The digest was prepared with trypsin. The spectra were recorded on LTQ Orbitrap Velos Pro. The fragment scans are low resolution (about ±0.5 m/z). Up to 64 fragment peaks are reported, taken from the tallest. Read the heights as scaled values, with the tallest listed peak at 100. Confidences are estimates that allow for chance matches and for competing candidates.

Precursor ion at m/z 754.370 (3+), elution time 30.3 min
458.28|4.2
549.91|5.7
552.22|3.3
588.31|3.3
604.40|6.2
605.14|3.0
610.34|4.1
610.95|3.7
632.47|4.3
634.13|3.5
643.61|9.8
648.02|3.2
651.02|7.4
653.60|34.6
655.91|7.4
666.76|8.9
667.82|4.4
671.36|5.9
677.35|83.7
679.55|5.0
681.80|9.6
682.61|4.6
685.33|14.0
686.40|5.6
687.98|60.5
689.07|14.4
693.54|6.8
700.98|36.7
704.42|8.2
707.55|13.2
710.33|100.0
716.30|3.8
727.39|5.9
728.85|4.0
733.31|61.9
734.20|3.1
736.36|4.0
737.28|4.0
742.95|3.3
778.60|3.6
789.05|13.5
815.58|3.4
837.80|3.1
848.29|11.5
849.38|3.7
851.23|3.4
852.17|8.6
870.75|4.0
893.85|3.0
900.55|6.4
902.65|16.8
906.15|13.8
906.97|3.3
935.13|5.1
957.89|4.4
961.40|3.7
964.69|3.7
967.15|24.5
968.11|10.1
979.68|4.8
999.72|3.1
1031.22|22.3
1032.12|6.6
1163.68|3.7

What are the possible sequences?
  SIKETFVAATDHIYPHM(ox)AVD | confident

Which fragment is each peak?
458.28 b4; 588.31 y5; 651.02 b12++; 653.60 b17+++; 677.35 b18+++; 685.33 y6; 686.40 y6 iso1; 687.98 y18+++; 693.54 y12++; 707.55 b13++; 710.33 b19+++; 728.85 y13++; 778.60 y14++; 789.05 b14++; 848.29 y7; 849.38 y7 iso1; 852.17 y15++; 902.65 y16++; 906.15 b16++; 961.40 y8; 967.15 y17++; 1031.22 y18++; 1163.68 b11

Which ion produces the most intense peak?
The signal at m/z 710.33 is annotated b19+++: the first 19 residues (SIKETFVAATDHIYPHMAV), charge 3+.